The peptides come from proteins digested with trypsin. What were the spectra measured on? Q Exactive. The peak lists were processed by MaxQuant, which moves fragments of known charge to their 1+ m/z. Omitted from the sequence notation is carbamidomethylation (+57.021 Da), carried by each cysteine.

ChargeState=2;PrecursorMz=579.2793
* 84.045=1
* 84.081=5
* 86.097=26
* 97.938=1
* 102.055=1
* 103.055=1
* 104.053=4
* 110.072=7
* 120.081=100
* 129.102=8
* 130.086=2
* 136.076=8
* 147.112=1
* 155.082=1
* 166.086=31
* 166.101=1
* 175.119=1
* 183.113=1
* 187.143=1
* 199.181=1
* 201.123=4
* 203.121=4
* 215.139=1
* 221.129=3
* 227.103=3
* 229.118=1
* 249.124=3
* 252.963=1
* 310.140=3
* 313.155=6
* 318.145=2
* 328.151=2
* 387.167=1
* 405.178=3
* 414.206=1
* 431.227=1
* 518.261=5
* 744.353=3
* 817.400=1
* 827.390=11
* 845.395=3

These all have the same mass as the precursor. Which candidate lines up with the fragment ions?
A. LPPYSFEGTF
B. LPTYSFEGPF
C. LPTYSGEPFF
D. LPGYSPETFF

Option: D; peptide: LPGYSPETFF.

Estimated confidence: 99%
Fragment ions: 120.081 is immonium F | 166.086 is y1 | 86.097 is immonium L/I | 827.390 is b8-H2O | 136.076 is immonium Y | 313.155 is y2 | 518.261 is b5 | 221.129 is TF-CO internal | 744.353 is b7 | 310.140 is PET-H2O internal | 405.178 is PGYS internal | 227.103 is PE internal | 249.124 is TF internal | 845.395 is b8 | 318.145 is PGY internal | 328.151 is PET internal | 84.045 is immonium E-H2O | 155.082 is PG internal | 414.206 is y3 | 431.227 is b4 | 102.055 is immonium E